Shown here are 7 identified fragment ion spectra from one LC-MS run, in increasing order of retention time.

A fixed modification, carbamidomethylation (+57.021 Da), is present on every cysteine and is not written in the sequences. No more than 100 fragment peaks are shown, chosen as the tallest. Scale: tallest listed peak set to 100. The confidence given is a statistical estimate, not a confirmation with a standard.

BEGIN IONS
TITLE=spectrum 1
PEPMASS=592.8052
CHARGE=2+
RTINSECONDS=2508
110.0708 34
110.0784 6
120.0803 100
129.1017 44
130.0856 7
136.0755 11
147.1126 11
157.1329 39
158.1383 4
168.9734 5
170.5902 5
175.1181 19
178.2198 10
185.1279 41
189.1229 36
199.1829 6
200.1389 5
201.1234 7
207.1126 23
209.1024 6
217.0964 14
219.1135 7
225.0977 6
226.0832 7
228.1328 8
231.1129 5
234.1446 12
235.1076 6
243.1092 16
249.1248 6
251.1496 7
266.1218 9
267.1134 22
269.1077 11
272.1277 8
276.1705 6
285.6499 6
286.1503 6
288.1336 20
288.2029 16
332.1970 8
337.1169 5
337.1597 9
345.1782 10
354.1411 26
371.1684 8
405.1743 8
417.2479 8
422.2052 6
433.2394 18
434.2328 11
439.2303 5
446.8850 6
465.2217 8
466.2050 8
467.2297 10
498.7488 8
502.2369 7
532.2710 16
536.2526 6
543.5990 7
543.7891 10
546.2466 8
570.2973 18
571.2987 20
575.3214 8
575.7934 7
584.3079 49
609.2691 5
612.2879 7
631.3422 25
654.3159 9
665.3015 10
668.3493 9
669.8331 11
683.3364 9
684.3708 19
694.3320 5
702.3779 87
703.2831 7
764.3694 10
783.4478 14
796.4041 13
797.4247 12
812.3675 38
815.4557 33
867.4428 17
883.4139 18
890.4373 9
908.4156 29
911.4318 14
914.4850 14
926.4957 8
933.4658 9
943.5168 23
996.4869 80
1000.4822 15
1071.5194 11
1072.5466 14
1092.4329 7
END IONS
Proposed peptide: LAFAQHQAEVA (near certain, 99%)
Intensity explained: 30% | Cleavages seen: 8 of 10 | Specificity: one end was not made by the enzyme
Peak assignments: 189.1229 -> y2 | 654.3159 -> y6 | 1000.4822 -> y9 | 1071.5194 -> y10 | 185.1279 -> b2 | 332.1970 -> b3 | 668.3493 -> b6 | 796.4041 -> b7 | 867.4428 -> b8 | 996.4869 -> b9 | 498.7488 -> b9(2+) | 764.3694 -> y7-H2O | 157.1329 -> a2 | 337.1597 -> internal-AQH | 465.2217 -> internal-AQHQ | 466.2050 -> internal-HQAE | 110.0708 -> H immonium | 120.0803 -> F immonium | 158.1383 -> a2+i

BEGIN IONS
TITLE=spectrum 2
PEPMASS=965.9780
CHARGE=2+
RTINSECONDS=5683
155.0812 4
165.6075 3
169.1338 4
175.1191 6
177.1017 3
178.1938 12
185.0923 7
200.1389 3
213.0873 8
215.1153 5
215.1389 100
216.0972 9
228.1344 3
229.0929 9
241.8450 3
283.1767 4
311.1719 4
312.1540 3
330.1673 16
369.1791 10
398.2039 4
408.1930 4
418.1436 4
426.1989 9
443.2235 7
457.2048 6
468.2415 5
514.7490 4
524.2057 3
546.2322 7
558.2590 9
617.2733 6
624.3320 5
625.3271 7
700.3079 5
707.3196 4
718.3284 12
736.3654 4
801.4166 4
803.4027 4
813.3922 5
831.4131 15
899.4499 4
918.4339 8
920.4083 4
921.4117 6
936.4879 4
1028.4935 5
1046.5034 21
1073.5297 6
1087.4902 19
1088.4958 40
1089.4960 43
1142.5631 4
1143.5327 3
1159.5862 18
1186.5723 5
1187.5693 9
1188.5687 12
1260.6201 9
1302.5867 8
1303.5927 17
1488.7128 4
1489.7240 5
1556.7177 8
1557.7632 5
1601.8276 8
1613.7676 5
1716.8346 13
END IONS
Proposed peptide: KACADATLSQITNNIDPV (near certain, 99%)
Intensity explained: 50% | Cleavages seen: 12 of 17 | Specificity: one end was not made by the enzyme
Peak assignments: 215.1389 -> y2 | 330.1673 -> y3 | 200.1389 -> b2 | 546.2322 -> b5 | 617.2733 -> b6 | 718.3284 -> b7 | 831.4131 -> b8 | 918.4339 -> b9 | 1046.5034 -> b10 | 1159.5862 -> b11 | 1260.6201 -> b12 | 1488.7128 -> b14 | 801.4166 -> b15(2+) | 1716.8346 -> b16 | 312.1540 -> y3-H2O | 700.3079 -> b7-H2O | 813.3922 -> b8-H2O | 1028.4935 -> b10-H2O | 514.7490 -> b10-H2O(2+) | 1142.5631 -> b11-NH3 | 185.0923 -> internal-DP-CO | 213.0873 -> internal-DP | 216.0972 -> internal-SQ | 228.1344 -> internal-NI | 229.0929 -> internal-NN | 418.1436 -> internal-ACAD | 443.2235 -> internal-ITNN | 457.2048 -> internal-NNID | 1489.7240 -> b14+i

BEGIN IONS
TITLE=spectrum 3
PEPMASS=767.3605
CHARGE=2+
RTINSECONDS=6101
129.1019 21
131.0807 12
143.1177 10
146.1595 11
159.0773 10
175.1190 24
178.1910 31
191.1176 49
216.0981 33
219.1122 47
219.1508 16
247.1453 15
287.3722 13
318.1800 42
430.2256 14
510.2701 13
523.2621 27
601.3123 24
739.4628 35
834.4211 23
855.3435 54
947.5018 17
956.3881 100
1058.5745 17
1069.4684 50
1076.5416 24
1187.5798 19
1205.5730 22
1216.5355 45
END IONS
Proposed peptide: AFVFITGCDSGFGR (near certain, 99%)
Intensity explained: 60% | Cleavages seen: 7 of 13 | Specificity: one end was not made by the enzyme
Peak assignments: 175.1190 -> y1 | 523.2621 -> y5 | 855.3435 -> y8 | 956.3881 -> y9 | 1069.4684 -> y10 | 1216.5355 -> y11 | 219.1122 -> b2 | 318.1800 -> b3 | 191.1176 -> a2 | 131.0807 -> internal-TG-CO | 159.0773 -> internal-TG | 219.1508 -> internal-FV-CO | 247.1453 -> internal-FV

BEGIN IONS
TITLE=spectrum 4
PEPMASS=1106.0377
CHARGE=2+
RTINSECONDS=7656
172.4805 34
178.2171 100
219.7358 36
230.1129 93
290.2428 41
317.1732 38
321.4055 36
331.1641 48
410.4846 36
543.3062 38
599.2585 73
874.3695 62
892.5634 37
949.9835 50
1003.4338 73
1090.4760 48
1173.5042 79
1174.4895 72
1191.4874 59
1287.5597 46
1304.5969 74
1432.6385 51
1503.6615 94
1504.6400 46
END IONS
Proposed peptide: GQFHEFQESTIGAAFLTQTV (very likely, 90%)
Intensity explained: 63% | Cleavages seen: 8 of 19 | Specificity: one end was not made by the enzyme
Peak assignments: 599.2585 -> b5 | 874.3695 -> b7 | 1003.4338 -> b8 | 1090.4760 -> b9 | 1191.4874 -> b10 | 1304.5969 -> b11 | 1432.6385 -> b13 | 1503.6615 -> b14 | 543.3062 -> y5-H2O | 1173.5042 -> b10-H2O | 1174.4895 -> b10-NH3 | 1287.5597 -> b11-NH3 | 230.1129 -> internal-TQ

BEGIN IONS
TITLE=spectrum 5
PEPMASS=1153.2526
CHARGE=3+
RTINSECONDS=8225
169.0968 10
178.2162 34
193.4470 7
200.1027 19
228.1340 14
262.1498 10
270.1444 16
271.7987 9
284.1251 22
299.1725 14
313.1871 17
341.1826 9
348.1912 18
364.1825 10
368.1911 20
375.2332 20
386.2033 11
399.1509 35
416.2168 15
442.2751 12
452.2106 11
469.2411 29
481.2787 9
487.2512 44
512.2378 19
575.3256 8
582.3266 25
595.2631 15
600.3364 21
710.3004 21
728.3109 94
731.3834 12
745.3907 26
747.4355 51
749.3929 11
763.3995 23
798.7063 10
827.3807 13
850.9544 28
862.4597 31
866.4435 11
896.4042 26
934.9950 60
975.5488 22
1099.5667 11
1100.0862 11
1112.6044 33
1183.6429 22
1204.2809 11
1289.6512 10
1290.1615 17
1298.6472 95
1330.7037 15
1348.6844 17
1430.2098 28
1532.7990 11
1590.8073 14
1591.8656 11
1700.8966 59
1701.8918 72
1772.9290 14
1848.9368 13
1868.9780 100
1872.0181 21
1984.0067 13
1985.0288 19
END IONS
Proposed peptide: TSVQAIYVPADDLTDPAPATTFAHLDATTVLSR (near certain, 99%)
Intensity explained: 69% | Cleavages seen: 18 of 32 | Specificity: one end was not made by the enzyme
Peak assignments: 262.1498 -> y2 | 375.2332 -> y3 | 747.4355 -> y7 | 975.5488 -> y9 | 1112.6044 -> y10 | 1183.6429 -> y11 | 1330.7037 -> y12 | 1532.7990 -> y14 | 1700.8966 -> y16 | 850.9544 -> y16(2+) | 1868.9780 -> y18 | 934.9950 -> y18(2+) | 1984.0067 -> y19 | 1099.5667 -> y21(2+) | 416.2168 -> b4 | 487.2512 -> b5 | 600.3364 -> b6 | 763.3995 -> b7 | 862.4597 -> b8 | 1298.6472 -> b25(2+) | 270.1444 -> b3-H2O | 469.2411 -> b5-H2O | 582.3266 -> b6-H2O | 745.3907 -> b7-H2O | 1289.6512 -> b25-H2O(2+) | 169.0968 -> internal-PA | 200.1027 -> internal-QA | 228.1340 -> internal-VQ | 284.1251 -> internal-PAD | 299.1725 -> internal-VQA | 313.1871 -> internal-QAI | 341.1826 -> internal-APAT | 348.1912 -> internal-AIY | 386.2033 -> internal-SVQA | 399.1509 -> internal-PADD | 512.2378 -> internal-PADDL | 1290.1615 -> b25-H2O(2+)+i | 1701.8918 -> y16+i

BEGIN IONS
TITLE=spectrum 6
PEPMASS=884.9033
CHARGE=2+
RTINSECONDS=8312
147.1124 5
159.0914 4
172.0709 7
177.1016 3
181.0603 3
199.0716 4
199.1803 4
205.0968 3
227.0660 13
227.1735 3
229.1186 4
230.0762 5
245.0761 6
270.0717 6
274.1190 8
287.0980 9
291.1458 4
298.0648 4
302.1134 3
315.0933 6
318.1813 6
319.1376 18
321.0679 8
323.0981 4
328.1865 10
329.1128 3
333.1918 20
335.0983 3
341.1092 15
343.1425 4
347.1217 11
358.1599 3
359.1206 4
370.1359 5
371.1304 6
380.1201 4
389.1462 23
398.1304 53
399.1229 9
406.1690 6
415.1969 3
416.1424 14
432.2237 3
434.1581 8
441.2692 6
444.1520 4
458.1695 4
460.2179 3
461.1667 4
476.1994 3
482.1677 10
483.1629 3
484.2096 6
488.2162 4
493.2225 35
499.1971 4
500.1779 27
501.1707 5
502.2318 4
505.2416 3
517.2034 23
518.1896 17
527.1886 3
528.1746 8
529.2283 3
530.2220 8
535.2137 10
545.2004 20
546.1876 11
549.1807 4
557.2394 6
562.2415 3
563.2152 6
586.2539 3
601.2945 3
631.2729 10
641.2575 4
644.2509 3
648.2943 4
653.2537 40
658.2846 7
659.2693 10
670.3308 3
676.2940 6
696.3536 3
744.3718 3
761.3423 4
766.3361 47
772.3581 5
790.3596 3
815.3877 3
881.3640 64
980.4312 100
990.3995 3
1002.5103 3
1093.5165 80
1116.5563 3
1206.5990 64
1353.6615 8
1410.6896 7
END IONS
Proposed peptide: EDNGFLIVDLCCWK (near certain, 99%)
Intensity explained: 71% | Cleavages seen: 12 of 13 | Specificity: one end was not made by the enzyme
Peak assignments: 147.1124 -> y1 | 333.1918 -> y2 | 493.2225 -> y3 | 653.2537 -> y4 | 766.3361 -> y5 | 881.3640 -> y6 | 980.4312 -> y7 | 1093.5165 -> y8 | 1206.5990 -> y9 | 1353.6615 -> y10 | 1410.6896 -> y11 | 245.0761 -> b2 | 359.1206 -> b3 | 416.1424 -> b4 | 676.2940 -> b6 | 1116.5563 -> b10 | 476.1994 -> y3-NH3 | 227.0660 -> b2-H2O | 341.1092 -> b3-H2O | 398.1304 -> b4-H2O | 545.2004 -> b5-H2O | 546.1876 -> b5-NH3 | 658.2846 -> b6-H2O | 659.2693 -> b6-NH3 | 772.3581 -> b7-NH3 | 648.2943 -> a6 | 172.0709 -> internal-NG | 177.1016 -> internal-GF-CO | 199.1803 -> internal-LI-CO | 205.0968 -> internal-GF | 227.1735 -> internal-LI | 229.1186 -> internal-DL | 230.0762 -> internal-DN | 287.0980 -> internal-DNG | 318.1813 -> internal-GFL | 319.1376 -> internal-NGF | 321.0679 -> internal-CC | 328.1865 -> internal-IVD | 389.1462 -> internal-DLC | 432.2237 -> internal-NGFL | 441.2692 -> internal-LIVD | 488.2162 -> internal-VDLC | 549.1807 -> internal-DLCC | 159.0914 -> W immonium

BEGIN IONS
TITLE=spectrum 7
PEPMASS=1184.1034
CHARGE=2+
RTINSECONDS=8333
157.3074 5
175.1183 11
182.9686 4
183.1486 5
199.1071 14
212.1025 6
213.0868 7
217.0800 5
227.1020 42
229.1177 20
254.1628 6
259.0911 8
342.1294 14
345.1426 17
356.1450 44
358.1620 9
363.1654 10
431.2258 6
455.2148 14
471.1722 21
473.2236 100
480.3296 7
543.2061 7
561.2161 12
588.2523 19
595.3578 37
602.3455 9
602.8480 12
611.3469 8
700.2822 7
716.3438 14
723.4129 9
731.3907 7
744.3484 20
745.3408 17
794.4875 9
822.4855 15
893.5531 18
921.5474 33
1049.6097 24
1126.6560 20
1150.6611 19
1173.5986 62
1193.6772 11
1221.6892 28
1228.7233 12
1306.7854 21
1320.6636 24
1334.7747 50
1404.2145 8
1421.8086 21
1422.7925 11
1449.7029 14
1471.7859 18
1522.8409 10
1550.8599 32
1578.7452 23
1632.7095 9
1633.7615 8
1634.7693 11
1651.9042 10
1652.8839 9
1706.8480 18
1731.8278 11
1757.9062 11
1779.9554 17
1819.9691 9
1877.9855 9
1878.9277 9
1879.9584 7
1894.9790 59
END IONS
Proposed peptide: RPLIDQVVQTALSETQDPEEV (near certain, 99%)
Intensity explained: 64% | Cleavages seen: 15 of 20 | Specificity: one end was not made by the enzyme
Peak assignments: 473.2236 -> y4 | 588.2523 -> y5 | 254.1628 -> b2 | 480.3296 -> b4 | 595.3578 -> b5 | 723.4129 -> b6 | 822.4855 -> b7 | 921.5474 -> b8 | 1049.6097 -> b9 | 1150.6611 -> b10 | 1221.6892 -> b11 | 611.3469 -> b11(2+) | 1334.7747 -> b12 | 1421.8086 -> b13 | 1550.8599 -> b14 | 1651.9042 -> b15 | 1779.9554 -> b16 | 1894.9790 -> b17 | 229.1177 -> y2-H2O | 358.1620 -> y3-H2O | 455.2148 -> y4-H2O | 602.3455 -> b11-H2O(2+) | 602.8480 -> b11-NH3(2+) | 1877.9855 -> b17-NH3 | 794.4875 -> a7 | 893.5531 -> a8 | 1306.7854 -> a12 | 199.1071 -> internal-PE-CO | 213.0868 -> internal-DP | 217.0800 -> internal-SE | 227.1020 -> internal-PE | 259.0911 -> internal-EE | 342.1294 -> internal-DPE | 345.1426 -> internal-TQD | 356.1450 -> internal-PEE | 471.1722 -> internal-DPEE

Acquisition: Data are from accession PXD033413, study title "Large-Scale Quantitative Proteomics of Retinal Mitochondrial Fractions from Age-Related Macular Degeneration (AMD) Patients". Organism of origin: Homo sapiens. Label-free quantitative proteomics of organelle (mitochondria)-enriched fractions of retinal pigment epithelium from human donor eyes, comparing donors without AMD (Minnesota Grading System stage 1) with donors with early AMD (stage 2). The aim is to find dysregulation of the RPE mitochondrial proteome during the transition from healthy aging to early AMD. Recorded for this sample: material: retinal pigment epithelium, organelle-enriched fraction; clinical group: early AMD (Minnesota Grading System stage 2). Proteins were cut into peptides with trypsin. The mass spectrometer was Orbitrap Fusion Lumos.